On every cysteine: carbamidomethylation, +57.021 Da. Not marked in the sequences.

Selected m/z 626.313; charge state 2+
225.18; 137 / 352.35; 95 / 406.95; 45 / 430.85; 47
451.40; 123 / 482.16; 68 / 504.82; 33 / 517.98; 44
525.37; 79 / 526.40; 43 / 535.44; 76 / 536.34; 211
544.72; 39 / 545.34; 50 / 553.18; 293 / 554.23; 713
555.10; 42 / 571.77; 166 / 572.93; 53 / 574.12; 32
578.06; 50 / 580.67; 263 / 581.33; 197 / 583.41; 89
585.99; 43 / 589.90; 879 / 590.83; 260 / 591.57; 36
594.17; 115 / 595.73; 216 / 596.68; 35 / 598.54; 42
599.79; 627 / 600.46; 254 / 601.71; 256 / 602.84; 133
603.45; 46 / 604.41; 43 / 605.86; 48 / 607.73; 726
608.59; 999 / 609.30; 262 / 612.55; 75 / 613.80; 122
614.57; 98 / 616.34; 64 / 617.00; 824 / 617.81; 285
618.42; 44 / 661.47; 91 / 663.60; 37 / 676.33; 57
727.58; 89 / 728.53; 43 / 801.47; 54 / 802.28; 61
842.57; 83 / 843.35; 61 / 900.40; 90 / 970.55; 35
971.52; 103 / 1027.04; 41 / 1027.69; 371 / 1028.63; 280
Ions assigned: [(352.35, "y3+ +GNR[Label:13C(6)]"), (451.40, "y4+ +V"), (727.58, "y6+ +YL"), (842.57, "y7+ +D"), (970.55, "y8+ +Q"), (1027.69, "y9+ +G"), (225.18, "b2+ +SH"), (525.37, "b5+ +GQD"), (801.47, "b7+ +YL"), (900.40, "b8+ +V"), (536.34, "b10++ +GN"), (617.00, "parent-H2O++"), (728.53, "y6+ isotope"), (1028.63, "y9+ isotope")]
Peptide call: SHGQDYLVGNR[Label:13C(6)]
Probability correct: 99%
Formula: C46[13C]6H80N18O18
Explained intensity: 23%
Backbone bonds with an ion: 7 of 10
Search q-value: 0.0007
Observed mass: 1250.611 Da

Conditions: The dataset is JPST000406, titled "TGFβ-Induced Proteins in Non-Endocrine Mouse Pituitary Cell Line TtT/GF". The sample originates from Mus musculus. The sample: strain: TtT/GF; material: cultured cells; silac mix: vehicle (light) and SB431542 TGFβ receptor I inhibitor (heavy); fraction: fraction 14. The enzyme used for digestion was trypsin. Spectrometer: LTQ Orbitrap. The fragment scans are low resolution (about ±0.5 m/z).